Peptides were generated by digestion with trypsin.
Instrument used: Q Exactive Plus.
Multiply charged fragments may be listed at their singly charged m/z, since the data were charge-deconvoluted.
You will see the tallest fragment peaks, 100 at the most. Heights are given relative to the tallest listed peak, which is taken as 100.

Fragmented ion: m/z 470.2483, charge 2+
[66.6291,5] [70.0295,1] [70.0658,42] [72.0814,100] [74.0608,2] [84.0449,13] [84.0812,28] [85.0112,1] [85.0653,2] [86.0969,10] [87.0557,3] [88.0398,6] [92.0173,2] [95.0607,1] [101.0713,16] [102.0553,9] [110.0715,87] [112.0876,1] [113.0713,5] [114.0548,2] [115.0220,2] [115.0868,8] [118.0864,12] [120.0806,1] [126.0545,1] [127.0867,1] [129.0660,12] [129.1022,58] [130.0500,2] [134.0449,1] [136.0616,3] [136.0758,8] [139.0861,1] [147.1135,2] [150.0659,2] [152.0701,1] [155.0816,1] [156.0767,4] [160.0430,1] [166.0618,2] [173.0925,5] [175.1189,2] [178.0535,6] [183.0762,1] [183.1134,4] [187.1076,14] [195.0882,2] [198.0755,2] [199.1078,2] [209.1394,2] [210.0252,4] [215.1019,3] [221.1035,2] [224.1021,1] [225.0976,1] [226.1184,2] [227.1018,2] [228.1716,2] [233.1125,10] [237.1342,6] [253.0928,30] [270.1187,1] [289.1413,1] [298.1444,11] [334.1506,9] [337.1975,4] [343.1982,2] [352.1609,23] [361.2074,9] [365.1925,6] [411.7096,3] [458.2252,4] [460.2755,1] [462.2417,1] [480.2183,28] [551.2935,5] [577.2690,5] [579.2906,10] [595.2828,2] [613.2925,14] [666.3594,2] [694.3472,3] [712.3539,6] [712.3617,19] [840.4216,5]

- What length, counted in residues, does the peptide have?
  Length: 9 residues.

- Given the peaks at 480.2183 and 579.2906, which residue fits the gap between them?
  A gap of 99.0723 fits valine (V), residue mass 99.0684.

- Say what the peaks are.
  m/z 118.09: y1+
m/z 233.11: y2+
m/z 361.21: y3+
m/z 460.28: y4+
m/z 712.36: y6+
m/z 129.07: b2+
m/z 365.19: b4+
m/z 480.22: b5+
m/z 579.29: b6+
m/z 411.71: b8++
m/z 215.10: y2-H2O+
m/z 343.20: y3-H2O+
m/z 694.35: y6-H2O+
m/z 101.07: a2+
m/z 337.20: a4+
m/z 551.29: a6+
m/z 209.14: internal-VH-CO
m/z 225.10: internal-HD-CO
m/z 228.17: internal-VK
m/z 237.13: internal-VH
m/z 253.09: internal-HD
m/z 352.16: internal-VHD
m/z 458.23: internal-DVKD
m/z 72.08: imm. V
m/z 84.08: imm. K-NH3
m/z 88.04: imm. D
m/z 110.07: imm. H

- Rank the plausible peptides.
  {"GAVHDVKDV": "confident, 99%"}

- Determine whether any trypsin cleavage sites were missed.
  Cleavage was missed after K7, for a total of 1.

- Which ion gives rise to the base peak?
  The peak at m/z 72.0814 is the ion imm. V, which here means the immonium ion of valine.

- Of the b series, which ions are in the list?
  b2, b4, b5, b6 and b8.